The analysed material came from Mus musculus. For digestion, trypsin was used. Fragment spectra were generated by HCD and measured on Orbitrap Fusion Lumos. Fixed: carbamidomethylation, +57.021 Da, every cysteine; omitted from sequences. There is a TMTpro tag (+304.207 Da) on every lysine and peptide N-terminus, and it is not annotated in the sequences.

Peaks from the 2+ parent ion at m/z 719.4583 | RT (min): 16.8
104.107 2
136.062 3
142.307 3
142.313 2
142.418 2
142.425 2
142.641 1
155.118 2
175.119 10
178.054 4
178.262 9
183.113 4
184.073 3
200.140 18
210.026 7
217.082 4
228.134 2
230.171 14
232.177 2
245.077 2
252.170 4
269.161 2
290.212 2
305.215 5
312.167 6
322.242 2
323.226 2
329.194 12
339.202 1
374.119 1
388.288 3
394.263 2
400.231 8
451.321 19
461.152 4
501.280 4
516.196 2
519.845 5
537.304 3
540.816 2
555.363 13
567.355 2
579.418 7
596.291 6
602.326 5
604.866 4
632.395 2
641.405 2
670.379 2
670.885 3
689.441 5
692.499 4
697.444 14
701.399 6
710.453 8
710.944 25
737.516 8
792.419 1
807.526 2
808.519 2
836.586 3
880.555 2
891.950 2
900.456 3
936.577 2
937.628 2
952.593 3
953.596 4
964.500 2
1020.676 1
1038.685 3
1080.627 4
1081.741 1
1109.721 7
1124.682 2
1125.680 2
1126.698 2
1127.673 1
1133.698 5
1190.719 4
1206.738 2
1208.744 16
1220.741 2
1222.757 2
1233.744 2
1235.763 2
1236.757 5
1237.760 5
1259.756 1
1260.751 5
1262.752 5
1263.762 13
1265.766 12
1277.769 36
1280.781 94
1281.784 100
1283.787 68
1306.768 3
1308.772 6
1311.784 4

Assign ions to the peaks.
y1 +R at 175.119, y3 +PG at 329.194, y4 +A at 400.231, y5 +T at 501.280, y6 +T at 602.326, y7 +V at 701.399, b1 +K at 737.516, b2 +V at 836.586, b3 +T at 937.628, b4 +T at 1038.685, b4 2+ at 519.845, b5 +A at 1109.721, b5 2+ at 555.363, b7 2+ +PG at 632.395, y3-NH3 at 312.167, b4-H2O at 1020.676, prec-H2O 2+ at 710.453, prec-NH3 2+ at 710.944, intact tag at 305.215

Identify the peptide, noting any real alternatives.
KVTTAPGR [99%]

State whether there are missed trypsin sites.
1 missed: after K1.

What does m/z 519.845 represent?
Ion b4 2+ is the peak at m/z 519.845: the first 4 residues (KVTT), charge 2+.

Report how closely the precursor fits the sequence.
Theory gives m/z 719.4553; the error is then +4.2 ppm.